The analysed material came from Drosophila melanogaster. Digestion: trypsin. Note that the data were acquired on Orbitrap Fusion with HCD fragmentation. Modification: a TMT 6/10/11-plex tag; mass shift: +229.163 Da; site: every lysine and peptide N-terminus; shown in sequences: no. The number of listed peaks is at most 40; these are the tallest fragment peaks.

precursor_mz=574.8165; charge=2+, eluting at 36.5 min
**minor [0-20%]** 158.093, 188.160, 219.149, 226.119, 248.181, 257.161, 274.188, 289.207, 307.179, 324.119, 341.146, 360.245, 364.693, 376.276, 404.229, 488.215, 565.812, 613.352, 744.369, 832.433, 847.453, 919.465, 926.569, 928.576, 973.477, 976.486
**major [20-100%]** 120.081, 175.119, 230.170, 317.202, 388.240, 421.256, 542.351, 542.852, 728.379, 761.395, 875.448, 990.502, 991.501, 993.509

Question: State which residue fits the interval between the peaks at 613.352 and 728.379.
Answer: The interval measures 115.027 and matches aspartate (D), residue mass 115.027.

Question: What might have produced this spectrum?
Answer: SAPQDFVR
Probability: 0.99

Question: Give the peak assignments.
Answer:
120.08 Imm-F
158.09 y1-NH3
175.12 y1
226.12 PQ internal
230.17 whole tag
257.16 y2-NH3
274.19 y2
289.21 a1
317.20 b1
341.15 PQD internal
360.25 a2
388.24 b2
404.23 y3-NH3
421.26 y3
488.22 PQDF internal
565.81 precursor-H2O 2+
613.35 b4
728.38 b5
744.37 y6-NH3
761.40 y6
832.43 y7
847.45 a6
875.45 b6

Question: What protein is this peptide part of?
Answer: FMRFamide-related peptides (FMRFa, P10552), residues 262 to 269.

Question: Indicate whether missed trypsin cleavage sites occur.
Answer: Missed cleavages: none.

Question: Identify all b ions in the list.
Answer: b1, b2, b4, b5 and b6.

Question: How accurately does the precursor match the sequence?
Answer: With a calculated m/z of 574.8167, the error comes to -0.4 ppm.